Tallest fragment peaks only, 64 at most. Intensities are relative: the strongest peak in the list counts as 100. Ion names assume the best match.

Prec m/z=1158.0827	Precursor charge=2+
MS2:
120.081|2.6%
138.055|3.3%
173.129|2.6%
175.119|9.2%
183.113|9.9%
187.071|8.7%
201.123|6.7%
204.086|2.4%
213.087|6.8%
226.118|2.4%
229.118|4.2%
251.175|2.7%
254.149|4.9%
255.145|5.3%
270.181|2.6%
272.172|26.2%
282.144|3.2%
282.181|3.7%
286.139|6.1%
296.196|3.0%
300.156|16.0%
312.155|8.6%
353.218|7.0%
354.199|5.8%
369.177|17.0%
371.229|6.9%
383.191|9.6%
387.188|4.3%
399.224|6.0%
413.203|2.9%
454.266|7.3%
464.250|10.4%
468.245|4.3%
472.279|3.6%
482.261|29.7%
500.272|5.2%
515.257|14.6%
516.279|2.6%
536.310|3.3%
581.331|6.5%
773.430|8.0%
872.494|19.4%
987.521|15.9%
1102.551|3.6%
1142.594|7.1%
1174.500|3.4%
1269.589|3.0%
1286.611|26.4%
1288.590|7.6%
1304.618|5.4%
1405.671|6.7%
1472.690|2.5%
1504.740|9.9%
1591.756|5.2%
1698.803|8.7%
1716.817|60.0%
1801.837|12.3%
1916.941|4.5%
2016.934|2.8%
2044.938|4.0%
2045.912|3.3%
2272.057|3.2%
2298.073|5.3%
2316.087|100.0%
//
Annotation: 173.13 is int. VT-28, 175.12 is y1, 183.11 is int. VT-18, 187.07 is b2, 201.12 is int. VT, 213.09 is int. PD, 270.18 is int. GIV, 282.14 is b3-18, 300.16 is b3, 312.16 is int. VPD, 371.23 is a4, 399.22 is b4, 413.20 is int. TVPD, 472.28 is a5, 482.26 is b5-18, 500.27 is b5, 581.33 is b6-18, 773.43 is y7, 872.49 is y8, 987.52 is y9, 1102.55 is y10, 1286.61 is y11-18, 1304.62 is y11, 1405.67 is y12, 1504.74 is y13, 1698.80 is y15-18, 1716.82 is y15, 1916.94 is y17
Interpretation: EGIVTVPDVTW[+15.9949]DDVGSLNQVR (prob. 0.90)
Elemental formula: C100H159N27O36 | Calculated mass: 2314.1441 Da | Error: +2.9 ppm | Intensity explained: 49% | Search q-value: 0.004 | Protein match: Nuclear valosin-containing protein-like (LOC118267430, A0A2H1WAY0) | Residues: 562-582 | Precursor neutral mass: 2314.151 Da | Stretches of unproven order: E1-G2, P7-D8, G15-V20

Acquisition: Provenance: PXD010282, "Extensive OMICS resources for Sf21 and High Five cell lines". Species in the dataset: Spodoptera frugiperda and Trichoplusia ni. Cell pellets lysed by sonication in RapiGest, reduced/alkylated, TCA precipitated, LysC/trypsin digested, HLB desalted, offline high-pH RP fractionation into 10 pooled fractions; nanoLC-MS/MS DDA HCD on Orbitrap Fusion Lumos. Sample conditions: strain: Sf21; material: cells; extract: tryptic peptides, high pH reversed-phase prefractionated; method: MaxQuant Andromeda peak list, HCD FTMS. Digest: trypsin. Fragment peaks have been charge-reduced to 1+ wherever their charge could be determined.